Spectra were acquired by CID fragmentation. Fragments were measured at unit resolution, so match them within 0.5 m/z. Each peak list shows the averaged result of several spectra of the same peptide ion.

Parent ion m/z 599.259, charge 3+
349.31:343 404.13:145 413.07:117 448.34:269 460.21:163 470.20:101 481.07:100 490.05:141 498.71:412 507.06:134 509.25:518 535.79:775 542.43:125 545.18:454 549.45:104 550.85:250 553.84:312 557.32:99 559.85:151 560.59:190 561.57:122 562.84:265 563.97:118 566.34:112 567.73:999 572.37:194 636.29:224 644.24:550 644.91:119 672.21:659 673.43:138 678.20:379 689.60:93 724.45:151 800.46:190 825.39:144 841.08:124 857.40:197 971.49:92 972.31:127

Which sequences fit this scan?
(+229.16)-AM(+15.99)TEM(+15.99)NGQYC(+57.02)SSR (prob. 99%)

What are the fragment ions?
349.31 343 y3
404.13 145 n/a
413.07 117 n/a
448.34 269 b2
460.21 163 n/a
470.20 101 b6(2+)
481.07 100 n/a
490.05 141 n/a
498.71 412 b7(2+)
507.06 134 n/a
509.25 518 y4
535.79 775 n/a
542.43 125 n/a
545.18 454 n/a
549.45 104 b3
550.85 250 n/a
553.84 312 b8-18(2+)
557.32 99 n/a
559.85 151 y9(2+)
560.59 190 n/a
561.57 122 n/a
562.84 265 b8(2+)
563.97 118 n/a
566.34 112 n/a
567.73 999 n/a
572.37 194 n/a
636.29 224 n/a
644.24 550 b9(2+)
644.91 119 n/a
672.21 659 y5
673.43 138 n/a
678.20 379 b4
689.60 93 n/a
724.45 151 b10(2+)
800.46 190 y6
825.39 144 b5
841.08 124 n/a
857.40 197 y7
971.49 92 y8
972.31 127 n/a

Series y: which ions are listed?
y3, y4, y5, y6, y7, y8 and y9.

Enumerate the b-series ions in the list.
b2, b3, b4, b5, b6, b7, b8, b9 and b10.

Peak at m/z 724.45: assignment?
The peak at m/z 724.45 belongs to b10(2+), i.e. the first 10 residues (AMTEMNGQYC), charge 2+.